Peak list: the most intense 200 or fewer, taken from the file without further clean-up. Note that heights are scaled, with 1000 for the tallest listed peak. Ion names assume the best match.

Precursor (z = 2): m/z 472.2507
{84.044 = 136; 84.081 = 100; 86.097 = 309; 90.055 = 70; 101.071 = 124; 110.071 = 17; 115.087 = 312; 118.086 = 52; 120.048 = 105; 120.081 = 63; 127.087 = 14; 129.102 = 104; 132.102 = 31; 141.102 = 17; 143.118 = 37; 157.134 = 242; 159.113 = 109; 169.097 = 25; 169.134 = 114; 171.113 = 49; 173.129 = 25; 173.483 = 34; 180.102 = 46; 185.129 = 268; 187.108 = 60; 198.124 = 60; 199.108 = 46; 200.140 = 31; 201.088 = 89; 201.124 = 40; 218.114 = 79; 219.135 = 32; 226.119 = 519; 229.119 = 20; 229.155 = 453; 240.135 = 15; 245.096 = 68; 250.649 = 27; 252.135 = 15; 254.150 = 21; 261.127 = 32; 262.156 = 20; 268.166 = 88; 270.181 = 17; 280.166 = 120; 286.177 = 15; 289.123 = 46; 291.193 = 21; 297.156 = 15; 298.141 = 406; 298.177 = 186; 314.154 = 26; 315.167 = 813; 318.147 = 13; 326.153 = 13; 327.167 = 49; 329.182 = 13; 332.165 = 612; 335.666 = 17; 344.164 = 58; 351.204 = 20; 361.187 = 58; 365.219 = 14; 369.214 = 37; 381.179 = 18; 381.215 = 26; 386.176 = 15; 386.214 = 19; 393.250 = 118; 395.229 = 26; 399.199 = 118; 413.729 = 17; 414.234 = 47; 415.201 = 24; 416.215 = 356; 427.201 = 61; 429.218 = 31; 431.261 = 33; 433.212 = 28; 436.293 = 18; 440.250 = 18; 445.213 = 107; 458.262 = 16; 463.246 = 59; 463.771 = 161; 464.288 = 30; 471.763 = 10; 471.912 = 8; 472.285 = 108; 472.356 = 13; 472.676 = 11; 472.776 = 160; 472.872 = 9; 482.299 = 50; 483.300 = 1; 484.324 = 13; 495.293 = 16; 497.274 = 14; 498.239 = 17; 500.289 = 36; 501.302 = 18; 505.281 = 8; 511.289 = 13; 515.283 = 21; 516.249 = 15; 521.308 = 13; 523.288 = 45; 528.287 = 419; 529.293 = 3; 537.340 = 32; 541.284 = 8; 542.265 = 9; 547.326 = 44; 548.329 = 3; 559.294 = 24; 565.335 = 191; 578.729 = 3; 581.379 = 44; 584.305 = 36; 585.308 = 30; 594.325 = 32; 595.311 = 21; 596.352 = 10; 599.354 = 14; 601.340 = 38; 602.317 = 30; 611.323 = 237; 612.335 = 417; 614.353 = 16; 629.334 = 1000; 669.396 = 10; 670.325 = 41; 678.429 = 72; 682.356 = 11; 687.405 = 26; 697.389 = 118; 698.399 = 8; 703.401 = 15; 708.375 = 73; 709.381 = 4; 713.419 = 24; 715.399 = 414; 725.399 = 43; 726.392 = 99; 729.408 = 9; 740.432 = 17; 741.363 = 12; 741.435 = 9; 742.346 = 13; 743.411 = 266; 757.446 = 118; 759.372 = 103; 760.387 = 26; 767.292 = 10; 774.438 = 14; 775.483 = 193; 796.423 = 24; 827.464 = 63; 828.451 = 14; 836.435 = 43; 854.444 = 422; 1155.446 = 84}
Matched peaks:
y1+ +A 90.06
y2+ +Q 218.11
y3+ +P 315.17
y4+ +T 416.22
y5+ +V 515.28
y6+ +P 612.34
y7+ +M[+15.9949] 759.37
b2+ +AL 185.13
b3+ +M[+15.9949] 332.17
b4+ +P 429.22
b5+ +V 528.29
b6+ +T 629.33
b7+ +P 726.39
b8+ +Q 854.44
y2-NH3+ 201.09
y3-H2O+ 297.16
y3-NH3+ 298.14
y5-H2O+ 497.27
y6-H2O+ 594.33
y6-NH3+ 595.31
y7-H2O+ 741.36
y7-NH3+ 742.35
b3-CH4SO+ 268.17
b3-H2O+ 314.15
b4-CH4SO+ 365.22
b5-CH4SO+ 464.29
b6-CH4SO+ 565.34
b6-H2O+ 611.32
b7-H2O+ 708.38
b8-H2O+ 836.44
a2+ 157.13
a5+ 500.29
a6+ 601.34
prec-CH4SO++ 440.25
prec-H2O++ 463.25
int. TP-CO 171.11
int. VT-CO 173.13
int. PQ-CO 198.12
int. TP 199.11
int. VT 201.12
int. PQ 226.12
int. M[+15.9949]P 245.10
int. LM[+15.9949] 261.13
int. PVT-H2O 280.17
int. PVT 298.18
int. TPQ 327.17
int. M[+15.9949]PV 344.16
int. PVTP 395.23
int. M[+15.9949]PVT 445.21
int. PVTPQ 523.29
immonium Q-NH3 84.04
immonium L/I 86.10
immonium Q 101.07
b5+ 13C 529.29
b7-H2O+ 13C 709.38
Top hit: ALM[+15.9949]PVTPQA, 99%
Chemical formula: C41H70N10O13S | Theoretical neutral mass: 942.4845 Da | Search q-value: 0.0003 | Source protein: Serine/threonine-protein kinase D3 (PRKD3, O94806) | Taxon: Homo sapiens | Order not shown by the fragments: A1-L2

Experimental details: The sample is from Homo sapiens. The peptides were analyzed without enzymatic digestion. Acquisition was done on Orbitrap Fusion.